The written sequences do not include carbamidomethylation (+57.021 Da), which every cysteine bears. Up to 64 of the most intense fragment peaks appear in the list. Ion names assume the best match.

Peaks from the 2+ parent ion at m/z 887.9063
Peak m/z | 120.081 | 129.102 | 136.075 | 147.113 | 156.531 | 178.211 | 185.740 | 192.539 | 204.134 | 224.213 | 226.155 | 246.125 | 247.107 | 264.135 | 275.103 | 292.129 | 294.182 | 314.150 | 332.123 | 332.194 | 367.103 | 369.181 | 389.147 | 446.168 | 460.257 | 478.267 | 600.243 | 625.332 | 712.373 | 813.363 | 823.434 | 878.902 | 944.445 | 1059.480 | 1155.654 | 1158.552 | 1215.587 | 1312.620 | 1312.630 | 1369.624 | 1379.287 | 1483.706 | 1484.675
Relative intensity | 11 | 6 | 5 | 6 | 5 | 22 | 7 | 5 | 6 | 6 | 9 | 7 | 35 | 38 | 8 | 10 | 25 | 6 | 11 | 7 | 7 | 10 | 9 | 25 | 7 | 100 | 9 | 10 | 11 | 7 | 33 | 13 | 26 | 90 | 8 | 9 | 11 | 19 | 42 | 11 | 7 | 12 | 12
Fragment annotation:
147.11 y1 +K
294.18 y2 +F
478.27 y4 +PS
625.33 y5 +F
712.37 y6 +S
944.45 y8 +MT
1059.48 y9 +D
1158.55 y10 +V
1215.59 y11 +G
1312.62 y12 +P
1369.62 y13 +G
1483.71 y15 +GG
292.13 b2 +QY
129.10 y1-H2O
460.26 y4-H2O
275.10 b2-NH3
332.12 b3-NH3
389.15 b4-NH3
446.17 b5-NH3
600.24 b7-NH3
813.36 b9-H2O
264.14 a2
878.90 p-H2O 2+
120.08 immonium F
136.08 immonium Y
Assignment: QYGGGPGVDMTSFPSFK, very high, 99%
Modifications: none
Elemental formula: C80H115N19O25S
Monoisotopic mass: 1773.8032 Da
Precursor mass error: -2.9 ppm
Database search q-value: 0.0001
Source protein: ATP synthase-coupling factor 6, mitochondrial-like (LOC113506716, A0A7E5WWW9)
Organism: Trichoplusia ni
Measured neutral mass: 1773.798 Da
Stretches of unproven order: Q1-Y2, M10-T11, P14-S15

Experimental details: The study's record names Spodoptera frugiperda and Trichoplusia ni. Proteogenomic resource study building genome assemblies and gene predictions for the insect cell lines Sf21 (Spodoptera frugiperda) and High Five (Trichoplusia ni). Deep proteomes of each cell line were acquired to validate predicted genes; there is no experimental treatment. The sample: strain: High Five; material: cells; extract: tryptic peptides, high pH reversed-phase prefractionated; method: MaxQuant Andromeda peak list, HCD FTMS. Enzyme used for proteolysis: trypsin. Fragment peaks have been charge-reduced to 1+ wherever their charge could be determined.